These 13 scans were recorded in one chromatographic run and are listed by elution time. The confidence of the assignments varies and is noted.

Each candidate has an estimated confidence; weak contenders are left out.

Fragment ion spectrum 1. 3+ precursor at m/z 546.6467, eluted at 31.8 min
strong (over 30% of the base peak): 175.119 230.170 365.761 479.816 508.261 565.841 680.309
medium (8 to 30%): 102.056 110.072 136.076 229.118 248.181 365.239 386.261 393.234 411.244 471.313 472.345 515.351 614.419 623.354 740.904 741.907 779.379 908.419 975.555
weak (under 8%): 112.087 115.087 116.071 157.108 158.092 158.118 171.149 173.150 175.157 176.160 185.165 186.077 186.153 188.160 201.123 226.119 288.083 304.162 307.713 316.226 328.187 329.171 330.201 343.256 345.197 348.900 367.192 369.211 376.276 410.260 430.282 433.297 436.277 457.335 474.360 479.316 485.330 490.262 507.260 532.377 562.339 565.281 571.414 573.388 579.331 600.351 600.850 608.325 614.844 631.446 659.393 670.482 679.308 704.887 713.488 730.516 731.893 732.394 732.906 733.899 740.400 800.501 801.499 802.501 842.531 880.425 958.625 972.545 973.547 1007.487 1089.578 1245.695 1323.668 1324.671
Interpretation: [TMT6plex]-YN[Deamidated]GDVEVVK[TMT6plex]R
Match probability: 99%
Matched intensity: 68%
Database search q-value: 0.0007
Measured neutral mass: 1636.918 Da
Annotated peaks: 230.17 = cleaved tag, 479.82 = y6 2+, 508.26 = b2, 680.31 = b4, 175.12 = y1, 365.76 = y4 2+, 565.84 = y8 2+, 393.23 = b1, 623.35 = y9 2+, 908.42 = b6, 365.24 = a1, 136.08 = Y immonium, 515.35 = y2-NH3, 614.42 = y3-NH3, 102.06 = E immonium, 779.38 = b5, 229.12 = internal VE, 201.12 = internal VE-CO, 158.09 = y1-NH3, 713.49 = y4-NH3, 288.08 = internal N[Deamidated]GD, 112.09 = R-NH3 immonium, 1007.49 = b7, 730.52 = y4, 457.34 = internal VK[TMT6plex], 565.28 = b3, 614.84 = y9-NH3 2+, 430.28 = y5 2+, 532.38 = y2, 328.19 = internal VEV, 316.23 = y3 2+, 880.43 = a6, 1245.70 = y9, 958.63 = y6, 157.11 = y1-H2O, 631.45 = y3, 307.71 = y3-NH3 2+, 842.53 = y5-NH3

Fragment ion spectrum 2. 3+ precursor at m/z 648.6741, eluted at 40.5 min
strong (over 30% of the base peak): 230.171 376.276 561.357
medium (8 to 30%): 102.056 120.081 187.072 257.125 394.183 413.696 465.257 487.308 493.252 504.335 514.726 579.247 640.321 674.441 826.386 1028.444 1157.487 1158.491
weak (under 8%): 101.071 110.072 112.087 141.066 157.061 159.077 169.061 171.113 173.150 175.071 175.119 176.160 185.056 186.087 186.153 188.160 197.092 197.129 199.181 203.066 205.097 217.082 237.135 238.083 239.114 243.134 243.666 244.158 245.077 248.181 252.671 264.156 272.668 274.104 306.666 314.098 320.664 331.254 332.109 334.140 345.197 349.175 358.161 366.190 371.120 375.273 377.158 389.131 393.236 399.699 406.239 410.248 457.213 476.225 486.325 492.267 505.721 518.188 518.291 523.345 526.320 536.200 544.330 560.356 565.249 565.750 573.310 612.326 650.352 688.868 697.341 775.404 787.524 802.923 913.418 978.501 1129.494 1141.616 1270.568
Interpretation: no peptide assigned
Measured neutral mass: 1943.000 Da

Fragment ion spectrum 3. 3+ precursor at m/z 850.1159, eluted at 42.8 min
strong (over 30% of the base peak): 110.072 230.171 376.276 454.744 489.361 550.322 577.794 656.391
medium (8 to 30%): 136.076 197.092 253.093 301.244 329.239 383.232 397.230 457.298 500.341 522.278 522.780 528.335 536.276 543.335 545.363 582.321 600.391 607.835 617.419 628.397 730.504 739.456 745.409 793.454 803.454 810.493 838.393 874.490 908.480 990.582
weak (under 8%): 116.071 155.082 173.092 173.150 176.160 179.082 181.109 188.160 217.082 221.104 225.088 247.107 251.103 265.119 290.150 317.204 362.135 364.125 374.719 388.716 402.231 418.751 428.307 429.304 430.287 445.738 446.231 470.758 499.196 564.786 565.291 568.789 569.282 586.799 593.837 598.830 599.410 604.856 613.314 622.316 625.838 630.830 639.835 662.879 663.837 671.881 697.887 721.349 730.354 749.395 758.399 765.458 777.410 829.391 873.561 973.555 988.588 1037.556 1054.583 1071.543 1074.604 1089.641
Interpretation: [TMT6plex]-VQAQHDYTATDTDE[Methyl]LQLK[TMT6plex]
Match probability: 90%
Matched intensity: 68%
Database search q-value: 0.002
Measured neutral mass: 2547.326 Da
Annotated peaks: 454.74 = b6 2+, 656.39 = b4, 376.28 = y1, 230.17 = cleaved tag, 110.07 = H immonium, 489.36 = y2, 577.79 = b8-H2O 2+, 528.34 = b3, 457.30 = b2, 617.42 = y3, 253.09 = internal HD, 329.24 = b1, 397.23 = b5 2+, 136.08 = Y immonium, 536.28 = b7 2+, 730.50 = y4, 301.24 = a1, 908.48 = b6, 628.40 = a4, 600.39 = y3-NH3, 793.45 = b5, 838.39 = b13 2+, 500.34 = a3, 446.23 = b6-NH3 2+, 445.74 = b6-H2O 2+, 873.56 = y5, 663.84 = b10-H2O 2+, 613.31 = b9-H2O 2+, 622.32 = b9 2+, 586.80 = b8 2+, 599.41 = y3-H2O, 217.08 = internal TD, 730.35 = b11 2+, 1089.64 = y7, 388.72 = b5-NH3 2+, 247.11 = internal YT-H2O, 765.46 = a5, 265.12 = internal YT, 173.09 = internal TA, 829.39 = b13-H2O 2+, 988.59 = y6, 1071.54 = b7, 721.35 = b11-H2O 2+, 429.30 = a2, 155.08 = internal TA-H2O

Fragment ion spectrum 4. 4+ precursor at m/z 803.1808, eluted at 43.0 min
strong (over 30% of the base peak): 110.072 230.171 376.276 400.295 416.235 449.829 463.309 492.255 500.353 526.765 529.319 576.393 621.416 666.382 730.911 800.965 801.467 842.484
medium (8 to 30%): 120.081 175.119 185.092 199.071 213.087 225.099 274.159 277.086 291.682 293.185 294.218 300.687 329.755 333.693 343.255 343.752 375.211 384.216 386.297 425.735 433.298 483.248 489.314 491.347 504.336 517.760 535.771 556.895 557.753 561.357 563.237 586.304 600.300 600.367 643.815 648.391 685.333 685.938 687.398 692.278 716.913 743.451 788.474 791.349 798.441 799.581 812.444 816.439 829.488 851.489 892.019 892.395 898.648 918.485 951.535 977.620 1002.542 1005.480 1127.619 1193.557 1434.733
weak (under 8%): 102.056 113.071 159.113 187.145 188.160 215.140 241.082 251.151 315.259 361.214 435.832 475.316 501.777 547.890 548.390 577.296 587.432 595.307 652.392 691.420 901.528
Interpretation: [TMT6plex]-K[TMT6plex]VLVTIEEDDTVM[Oxidation]EESVESHSK[TMT6plex] selected as M+2
Match probability: 99%
Matched intensity: 46%
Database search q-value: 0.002
Measured neutral mass: 3208.694 Da (M+2 peak)
Annotated peaks: 230.17 = cleaved tag, 463.31 = y2, 376.28 = y1, 110.07 = H immonium, 500.35 = b5 2+, 400.30 = b3 2+, 842.48 = b11-H2O 2+, 449.83 = b4 2+, 801.47 = b10 2+ iso1, 800.97 = b10 2+, 621.42 = b7 2+, 687.40 = y4, 600.37 = y3, 343.75 = b2 2+, 851.49 = b11 2+, 816.44 = y5, 491.35 = b5-H2O 2+, 685.94 = b8 2+, 743.45 = b9 2+, 556.90 = b6 2+, 300.69 = y3 2+, 1002.54 = y7, 898.65 = b4, 892.02 = b12-H2O 2+, 294.22 = b1 2+, 799.58 = b3, 291.68 = y3-H2O 2+, 548.39 = b6-H2O 2+ iso1, 587.43 = b1, 547.89 = b6-H2O 2+, 102.06 = E immonium, 501.78 = y7 2+

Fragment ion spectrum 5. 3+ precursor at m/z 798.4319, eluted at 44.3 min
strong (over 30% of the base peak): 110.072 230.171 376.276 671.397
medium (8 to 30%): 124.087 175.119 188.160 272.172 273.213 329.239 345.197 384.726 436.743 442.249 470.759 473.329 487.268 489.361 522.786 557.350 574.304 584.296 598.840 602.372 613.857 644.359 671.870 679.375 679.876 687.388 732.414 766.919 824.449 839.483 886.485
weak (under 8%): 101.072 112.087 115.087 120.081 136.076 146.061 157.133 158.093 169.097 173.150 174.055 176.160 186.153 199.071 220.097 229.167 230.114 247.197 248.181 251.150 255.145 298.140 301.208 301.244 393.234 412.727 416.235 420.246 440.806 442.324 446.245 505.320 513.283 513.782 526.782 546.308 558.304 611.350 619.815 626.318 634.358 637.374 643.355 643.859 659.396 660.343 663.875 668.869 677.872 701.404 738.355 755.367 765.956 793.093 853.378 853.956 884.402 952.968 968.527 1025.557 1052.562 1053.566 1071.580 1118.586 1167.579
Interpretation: [TMT6plex]-DTQLHLDDALRGQDD[Dehydrated]LK[TMT6plex]
Match probability: 45%
Alternatives: [TMT6plex]-DTQLHLDDALRGQD[Dehydrated]DLK[TMT6plex] (40%)
Positional isomers that this scan does not fully resolve.
Measured neutral mass: 2392.274 Da
Annotated peaks (first sequence): 230.17 = cleaved tag, 376.28 = y1, 110.07 = H immonium, 613.86 = y9 2+, 574.30 = b3, 489.36 = y2, 687.39 = b4, 345.20 = b1, 886.49 = y6, 824.45 = b5, 584.30 = b8 2+, 1025.56 = y7-NH3, 659.40 = a4, 446.25 = b2, 1167.58 = b8, 412.73 = b5 2+, 546.31 = a3, 1053.57 = b7 iso1, 1052.56 = b7, 952.97 = b15 2+, 101.07 = Q immonium, 853.96 = y13 2+, 526.78 = b7 2+, 619.82 = b9 2+, 513.28 = y7-NH3 2+, 112.09 = R-NH3 immonium, 701.40 = y4

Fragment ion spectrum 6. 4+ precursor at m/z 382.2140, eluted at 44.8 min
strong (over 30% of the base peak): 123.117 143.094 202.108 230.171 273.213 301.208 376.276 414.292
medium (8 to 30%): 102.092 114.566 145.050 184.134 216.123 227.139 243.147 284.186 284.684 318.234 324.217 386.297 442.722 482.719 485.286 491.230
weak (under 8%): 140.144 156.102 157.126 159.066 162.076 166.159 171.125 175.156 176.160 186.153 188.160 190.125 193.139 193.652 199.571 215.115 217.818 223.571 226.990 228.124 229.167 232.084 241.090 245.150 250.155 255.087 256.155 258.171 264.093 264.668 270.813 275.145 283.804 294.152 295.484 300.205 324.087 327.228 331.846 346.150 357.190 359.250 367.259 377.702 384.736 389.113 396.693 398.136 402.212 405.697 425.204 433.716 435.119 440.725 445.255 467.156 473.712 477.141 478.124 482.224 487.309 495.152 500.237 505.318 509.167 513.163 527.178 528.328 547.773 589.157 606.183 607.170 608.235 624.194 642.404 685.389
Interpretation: [TMT6plex]-AILDGNGLEK[TMT6plex] + a calcium ion in place of two protons (+37.947 Da) (site open)
Match probability: 90%
Measured neutral mass: 1524.827 Da
Annotated peaks: 301.21 = b1, 230.17 = cleaved tag, 376.28 = y1, 414.29 = b2, 273.21 = a1, 386.30 = a2, 442.72 = y6 2+, 491.23 = y7-H2O 2+, 405.70 = y5-NH3 2+, 433.72 = y6-H2O 2+, 500.24 = y7 2+, 642.40 = b4, 547.77 = y8-H2O 2+, 357.19 = y4 2+, 359.25 = y1-NH3

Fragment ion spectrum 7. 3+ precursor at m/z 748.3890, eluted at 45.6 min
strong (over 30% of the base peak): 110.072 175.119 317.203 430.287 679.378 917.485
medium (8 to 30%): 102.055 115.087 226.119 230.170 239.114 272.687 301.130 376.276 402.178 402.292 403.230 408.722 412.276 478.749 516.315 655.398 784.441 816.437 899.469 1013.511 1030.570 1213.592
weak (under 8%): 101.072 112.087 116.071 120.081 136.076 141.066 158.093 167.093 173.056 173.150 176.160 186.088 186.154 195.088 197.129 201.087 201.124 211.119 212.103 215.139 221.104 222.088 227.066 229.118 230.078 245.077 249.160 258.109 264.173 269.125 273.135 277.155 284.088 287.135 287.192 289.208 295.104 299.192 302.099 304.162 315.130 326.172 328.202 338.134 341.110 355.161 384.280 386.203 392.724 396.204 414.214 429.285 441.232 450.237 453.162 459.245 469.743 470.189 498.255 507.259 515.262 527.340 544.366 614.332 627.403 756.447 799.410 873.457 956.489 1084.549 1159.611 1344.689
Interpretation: [TMT6plex]-SLPQEDGGAEITHYIVER
Match probability: 99%
Matched intensity: 82%
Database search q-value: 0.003
Measured neutral mass: 2242.145 Da
Annotated peaks: 430.29 = b2, 679.38 = y5, 317.20 = b1, 110.07 = H immonium, 175.12 = y1, 917.49 = y7, 655.40 = b4, 230.17 = cleaved tag, 816.44 = y6, 516.32 = y4, 402.29 = a2, 226.12 = internal PQ, 899.47 = b6, 403.23 = y3, 239.11 = internal TH, 402.18 = internal THY, 408.72 = y6 2+, 1030.57 = y8, 102.06 = E immonium, 1013.51 = b8, 412.28 = b2-H2O, 784.44 = b5, 301.13 = internal HY, 1213.59 = b10, 289.21 = a1, 201.09 = internal AE, 304.16 = y2, 470.19 = internal PQED, 1159.61 = y9, 627.40 = a4, 230.08 = internal DGG, 215.14 = internal IT, 287.14 = y2-NH3, 355.16 = internal PQE, 273.14 = internal HY-CO, 136.08 = Y immonium, 1084.55 = b9, 515.26 = internal ITHY, 284.09 = internal EDG-H2O, 101.07 = Q immonium, 158.09 = y1-NH3, 227.07 = internal ED-H2O, 450.24 = y7-H2O 2+, 386.20 = y3-NH3, 229.12 = internal VE, 277.16 = internal YI, 186.09 = internal GGA, 1344.69 = y12, 258.11 = internal QE, 956.49 = b7, 249.16 = internal YI-CO, 527.34 = b3, 173.06 = internal DG, 459.25 = y7 2+, 302.10 = internal EDG, 112.09 = R-NH3 immonium, 197.13 = internal IT-H2O, 315.13 = internal GGAE, 414.21 = internal HYI, 221.10 = internal TH-H2O, 245.08 = internal ED, 799.41 = y6-NH3, 756.45 = a5, 211.12 = internal TH-CO, 201.12 = internal VE-CO

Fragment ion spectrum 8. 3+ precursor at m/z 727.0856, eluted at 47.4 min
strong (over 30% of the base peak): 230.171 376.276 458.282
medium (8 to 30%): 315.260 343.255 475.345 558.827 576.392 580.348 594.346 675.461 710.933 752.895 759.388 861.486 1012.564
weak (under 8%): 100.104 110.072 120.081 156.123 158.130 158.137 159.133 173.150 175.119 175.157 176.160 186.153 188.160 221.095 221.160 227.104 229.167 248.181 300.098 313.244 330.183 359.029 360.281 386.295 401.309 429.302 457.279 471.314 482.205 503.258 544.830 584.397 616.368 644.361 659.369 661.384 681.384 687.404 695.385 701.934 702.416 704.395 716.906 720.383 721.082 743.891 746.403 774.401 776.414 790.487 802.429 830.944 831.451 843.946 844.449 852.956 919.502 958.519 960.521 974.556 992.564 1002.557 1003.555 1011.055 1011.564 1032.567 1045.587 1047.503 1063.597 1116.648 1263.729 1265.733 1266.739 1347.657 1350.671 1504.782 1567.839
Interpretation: [TMT6plex]-LDWDK[TMT6plex]AW[Oxidation]DVTVK[TMT6plex]
Match probability: 90%
Matched intensity: 71%
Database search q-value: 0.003
Measured neutral mass: 2178.235 Da
Annotated peaks: 230.17 = cleaved tag, 458.28 = b2, 376.28 = y1, 759.39 = b4, 675.46 = y4, 752.90 = b8 2+, 576.39 = y3, 343.26 = b1, 710.93 = y8 2+, 475.35 = y2, 558.83 = b5 2+, 315.26 = a1, 861.49 = y10 2+, 594.35 = b6 2+, 746.40 = internal DK[TMT6plex]AW[Oxidation], 974.56 = y6-H2O, 790.49 = y5, 644.36 = b3, 844.45 = b10-H2O 2+ iso1, 802.43 = b9 2+, 695.39 = b7 2+, 852.96 = b10 2+, 843.95 = b10-H2O 2+, 1063.60 = y7, 992.56 = y6, 721.08 = parent-H2O 3+, 659.37 = internal WDK[TMT6plex], 429.30 = internal K[TMT6plex]A, 616.37 = a3, 1504.78 = b8, 1116.65 = b5, 743.89 = b8-H2O 2+, 701.93 = y8-H2O 2+, 702.42 = y8-NH3 2+, 774.40 = internal DWDK[TMT6plex], 1045.59 = y7-H2O, 401.31 = internal K[TMT6plex]A-CO

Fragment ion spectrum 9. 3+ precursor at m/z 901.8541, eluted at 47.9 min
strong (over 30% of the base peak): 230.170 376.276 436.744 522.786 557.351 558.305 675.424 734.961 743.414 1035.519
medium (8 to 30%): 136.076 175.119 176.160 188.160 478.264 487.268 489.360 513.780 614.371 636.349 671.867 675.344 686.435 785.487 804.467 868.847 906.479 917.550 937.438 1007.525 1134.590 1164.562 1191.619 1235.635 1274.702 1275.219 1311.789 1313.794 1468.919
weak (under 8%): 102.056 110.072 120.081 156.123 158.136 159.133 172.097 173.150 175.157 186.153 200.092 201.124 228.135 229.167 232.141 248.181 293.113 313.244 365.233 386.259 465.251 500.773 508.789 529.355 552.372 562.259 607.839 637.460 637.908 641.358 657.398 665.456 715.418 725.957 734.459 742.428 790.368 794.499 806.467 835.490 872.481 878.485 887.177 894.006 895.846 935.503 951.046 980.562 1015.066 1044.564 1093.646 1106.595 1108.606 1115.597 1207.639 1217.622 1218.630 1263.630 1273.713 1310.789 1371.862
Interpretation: [TMT6plex]-VK[Succinyl]GEYEVTPPK[TMT6plex]LEGELK[TMT6plex]
Match probability: 90%
Matched intensity: 56%
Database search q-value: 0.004
Measured neutral mass: 2702.540 Da
Annotated peaks: 230.17 = cleaved tag, 734.96 = y9 2+, 376.28 = y1, 1035.52 = b6, 743.41 = b4, 557.35 = b2, 675.42 = y4, 489.36 = y2, 136.08 = Y immonium, 686.44 = y8 2+, 1468.92 = y9, 917.55 = y6, 1235.64 = b8, 1134.59 = b7, 906.48 = b5, 614.37 = b3, 804.47 = y5, 785.49 = y10 2+, 1007.53 = a6, 293.11 = internal EY, 1218.63 = b8-H2O iso1, 1217.62 = b8-H2O, 794.50 = internal PPK[TMT6plex]LE, 894.01 = b11 2+, 1371.86 = y8, 552.37 = internal PPK[TMT6plex], 637.91 = y7 2+, 715.42 = a4, 1015.07 = b13 2+, 665.46 = internal PPK[TMT6plex]L, 878.49 = a5, 1207.64 = a8, 529.36 = a2, 201.12 = internal VT, 1106.60 = a7, 102.06 = E immonium, 895.85 = parent-H2O 3+, 725.96 = y9-H2O 2+

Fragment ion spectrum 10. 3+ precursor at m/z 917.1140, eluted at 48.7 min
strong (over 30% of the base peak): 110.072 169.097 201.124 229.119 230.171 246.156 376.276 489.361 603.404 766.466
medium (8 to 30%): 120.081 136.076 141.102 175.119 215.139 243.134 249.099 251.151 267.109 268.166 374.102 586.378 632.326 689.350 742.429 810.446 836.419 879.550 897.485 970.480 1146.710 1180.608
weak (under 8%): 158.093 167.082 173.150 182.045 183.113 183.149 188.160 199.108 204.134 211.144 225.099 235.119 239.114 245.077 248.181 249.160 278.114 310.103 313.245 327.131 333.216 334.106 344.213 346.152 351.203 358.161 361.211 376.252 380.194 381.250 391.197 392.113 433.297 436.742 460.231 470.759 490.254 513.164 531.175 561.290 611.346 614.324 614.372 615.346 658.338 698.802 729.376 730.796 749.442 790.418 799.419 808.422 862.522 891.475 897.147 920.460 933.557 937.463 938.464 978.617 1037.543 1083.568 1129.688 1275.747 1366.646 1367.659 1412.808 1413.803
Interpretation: [TMT6plex]-MEAAGFTVSGADHPIC[Carbamidomethyl]PVM[Oxidation]LGDAR selected as M+2
Match probability: 75%
Alternatives: anything else (25%)
Measured neutral mass: 2748.320 Da (M+2 peak)
Annotated peaks: 230.17 = cleaved tag, 110.07 = H immonium, 246.16 = y2, 120.08 = F immonium, 175.12 = y1, 632.33 = b4, 689.35 = b5, 810.45 = y8-CH4SO, 1180.61 = y11-CH4SO, 836.42 = b6, 970.48 = y9-CH4SO, 490.25 = b2, 1367.66 = b12 iso1, 1366.65 = b12, 938.46 = b7 iso1, 937.46 = b7, 361.21 = b1, 561.29 = b3, 380.19 = y7-H2O 2+, 333.22 = a1, 808.42 = a6, 1083.57 = y10-CH4SO, 614.32 = y6-CH4SO, 158.09 = y1-NH3

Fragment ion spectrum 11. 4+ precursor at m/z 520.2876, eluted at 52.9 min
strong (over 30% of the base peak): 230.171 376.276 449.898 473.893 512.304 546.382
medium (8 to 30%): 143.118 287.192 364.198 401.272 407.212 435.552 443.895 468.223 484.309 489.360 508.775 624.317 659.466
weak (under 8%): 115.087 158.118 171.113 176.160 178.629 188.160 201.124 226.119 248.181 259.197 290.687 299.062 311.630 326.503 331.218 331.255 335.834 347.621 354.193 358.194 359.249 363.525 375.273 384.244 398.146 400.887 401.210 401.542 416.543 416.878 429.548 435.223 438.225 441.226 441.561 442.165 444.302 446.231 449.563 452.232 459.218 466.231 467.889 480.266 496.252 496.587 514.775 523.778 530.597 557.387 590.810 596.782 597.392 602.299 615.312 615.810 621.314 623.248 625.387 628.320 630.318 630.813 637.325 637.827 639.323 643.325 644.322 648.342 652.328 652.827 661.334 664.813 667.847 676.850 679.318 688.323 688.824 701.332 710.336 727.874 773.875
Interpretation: [TMT6plex]-GPQITGPSLEGDLGLK[TMT6plex] with a calcium ion in place of two protons (+37.947 Da) (unlocalised)
Match probability: 90%
Measured neutral mass: 2077.121 Da
Annotated peaks: 376.28 = y1, 512.30 = b3, 230.17 = cleaved tag, 546.38 = y3, 489.36 = y2, 287.19 = b1, 484.31 = a3, 659.47 = y4, 597.39 = a4, 625.39 = b4, 359.25 = y1-NH3, 384.24 = b2, 590.81 = y9-H2O 2+, 259.20 = a1, 667.85 = y11-H2O 2+, 676.85 = y11 2+, 648.34 = y10 2+

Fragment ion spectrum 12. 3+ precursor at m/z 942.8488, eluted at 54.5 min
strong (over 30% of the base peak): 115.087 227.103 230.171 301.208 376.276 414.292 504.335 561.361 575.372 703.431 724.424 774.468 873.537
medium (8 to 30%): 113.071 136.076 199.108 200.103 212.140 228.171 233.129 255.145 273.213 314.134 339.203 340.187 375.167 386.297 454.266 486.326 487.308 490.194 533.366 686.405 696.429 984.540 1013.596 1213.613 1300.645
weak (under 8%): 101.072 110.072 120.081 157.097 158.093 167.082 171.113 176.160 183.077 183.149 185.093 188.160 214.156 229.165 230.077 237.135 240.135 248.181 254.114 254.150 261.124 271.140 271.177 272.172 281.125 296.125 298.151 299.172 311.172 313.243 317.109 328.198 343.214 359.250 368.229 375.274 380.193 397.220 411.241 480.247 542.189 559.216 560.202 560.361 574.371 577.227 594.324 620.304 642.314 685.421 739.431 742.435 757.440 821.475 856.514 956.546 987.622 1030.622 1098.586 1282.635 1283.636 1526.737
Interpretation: [TMT6plex]-ALFYPYNDSPELRRVAQAQK[TMT6plex] selected as M+2
Match probability: 80%
Alternatives: [TMT6plex]-ALFYPYNDSPELRRVAQ[Deamidated]AQK[TMT6plex] selected as M+1 (10%)
Either deamidation, or the instrument picked a heavier isotope.
Measured neutral mass: 2825.525 Da (M+2 peak)
Annotated peaks (first sequence): 376.28 = y1, 724.42 = b4, 575.37 = y3, 561.36 = b3, 504.34 = y2, 230.17 = cleaved tag, 774.47 = y5, 227.10 = internal PE, 414.29 = b2, 873.54 = y6, 703.43 = y4, 301.21 = b1, 340.19 = internal PEL, 487.31 = y2-NH3, 199.11 = internal PE-CO, 686.41 = y4-NH3, 696.43 = a4, 490.19 = internal PYND, 1300.65 = b9, 984.54 = b6, 233.13 = internal YP-CO, 533.37 = a3, 1213.61 = b8, 136.08 = Y immonium, 273.21 = a1, 386.30 = a2, 486.33 = y2-H2O, 375.17 = internal PYN, 314.13 = internal SPE, 200.10 = internal AQ, 685.42 = y4-H2O, 577.23 = internal PYNDS, 261.12 = internal YP, 185.09 = internal SP, 1098.59 = b7, 757.44 = y5-NH3, 856.51 = y6-NH3, 120.08 = F immonium, 167.08 = internal SP-H2O, 317.11 = internal NDS, 101.07 = Q immonium, 1283.64 = b9-H2O iso1, 1282.64 = b9-H2O, 230.08 = internal ND, 157.10 = internal SP-CO, 956.55 = a6, 299.17 = internal VAQ, 171.11 = internal VA, 271.14 = internal AQA, 296.13 = internal SPE-H2O, 821.48 = b5, 1526.74 = b11, 359.25 = y1-NH3

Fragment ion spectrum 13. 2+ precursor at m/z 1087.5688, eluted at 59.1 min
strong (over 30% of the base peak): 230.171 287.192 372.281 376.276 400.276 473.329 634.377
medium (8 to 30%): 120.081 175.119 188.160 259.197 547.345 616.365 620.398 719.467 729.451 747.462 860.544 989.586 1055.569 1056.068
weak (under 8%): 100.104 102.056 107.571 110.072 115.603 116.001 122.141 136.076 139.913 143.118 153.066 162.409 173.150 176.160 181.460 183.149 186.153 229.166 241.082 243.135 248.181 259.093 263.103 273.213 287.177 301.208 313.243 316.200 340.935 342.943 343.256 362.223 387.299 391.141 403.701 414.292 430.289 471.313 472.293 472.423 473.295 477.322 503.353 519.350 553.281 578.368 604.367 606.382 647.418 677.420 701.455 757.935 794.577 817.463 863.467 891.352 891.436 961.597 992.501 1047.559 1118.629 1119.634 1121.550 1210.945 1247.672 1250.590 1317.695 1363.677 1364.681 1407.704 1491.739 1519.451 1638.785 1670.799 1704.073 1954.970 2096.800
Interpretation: [TMT6plex]-GIFSILEEEC[Carbamidomethyl]M[Oxidation]FPK[TMT6plex]
Match probability: 99%
Matched intensity: 80%
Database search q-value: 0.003
Measured neutral mass: 2173.123 Da
Annotated peaks: 473.33 = y2, 230.17 = cleaved tag, 634.38 = b4, 287.19 = b1, 400.28 = b2, 372.28 = a2, 376.28 = y1, 547.35 = b3, 747.46 = b5, 860.54 = b6, 1056.07 = parent-CH4SO 2+ iso1, 989.59 = b7, 620.40 = y3, 616.37 = b4-H2O, 719.47 = a5, 120.08 = F immonium, 729.45 = b5-H2O, 259.20 = a1, 1055.57 = parent-CH4SO 2+, 519.35 = a3, 1119.63 = b8 iso1, 1118.63 = b8, 606.38 = a4, 241.08 = internal EE-H2O, 863.47 = y5-CH4SO, 1247.67 = b9, 1250.59 = y8-CH4SO, 259.09 = internal EE, 961.60 = a7, 1363.68 = y9-CH4SO, 243.14 = internal LE, 1121.55 = y7-CH4SO, 1407.70 = b10, 102.06 = E immonium

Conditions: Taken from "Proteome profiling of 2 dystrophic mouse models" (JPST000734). Species: Mus musculus. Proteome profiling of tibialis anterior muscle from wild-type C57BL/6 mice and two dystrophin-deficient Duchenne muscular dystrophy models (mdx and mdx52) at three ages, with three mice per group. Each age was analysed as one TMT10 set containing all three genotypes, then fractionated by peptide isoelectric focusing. Conditions of this sample: strain: C57BL/6 background; material: tibialis anterior muscle; health: mixed: healthy and Duchenne muscular dystrophy models; multiplexed genotypes: wild type, mdx, mdx52 (3 mice each); fraction: IEF fraction 41. Protease for the digest: trypsin. Fragmentation: HCD; instrument: Q Exactive.